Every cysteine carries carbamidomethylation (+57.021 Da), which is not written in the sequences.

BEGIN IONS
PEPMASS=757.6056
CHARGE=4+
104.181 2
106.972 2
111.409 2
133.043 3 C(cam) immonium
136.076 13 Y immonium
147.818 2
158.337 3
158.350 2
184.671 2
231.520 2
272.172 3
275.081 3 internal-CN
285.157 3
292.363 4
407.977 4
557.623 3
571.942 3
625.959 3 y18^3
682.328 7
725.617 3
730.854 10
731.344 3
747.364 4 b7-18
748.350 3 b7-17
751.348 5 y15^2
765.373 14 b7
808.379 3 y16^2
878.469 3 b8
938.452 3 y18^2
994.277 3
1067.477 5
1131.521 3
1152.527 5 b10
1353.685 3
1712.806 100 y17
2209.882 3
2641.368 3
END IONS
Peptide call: SGKYDTIICNYPNGDMVGHTGVMEAAVK
Est. probability: 0.60

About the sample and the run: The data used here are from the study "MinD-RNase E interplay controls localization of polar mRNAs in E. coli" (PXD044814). The sample is from Escherichia coli. Minicells purified and lysed; anti-GFP pull-down of MS2-GFP-bound mRNA-protein complexes; on-bead trypsin digestion, C18 stage tips; nano-UPLC (Easy-nLC1000) 240-min gradient on Q Exactive Plus, HCD; MaxQuant/Perseus analysis. The proteins were cleaved with trypsin. Acquisition was done on Q Exactive Plus. Fragment peaks have been charge-reduced to 1+ wherever their charge could be determined.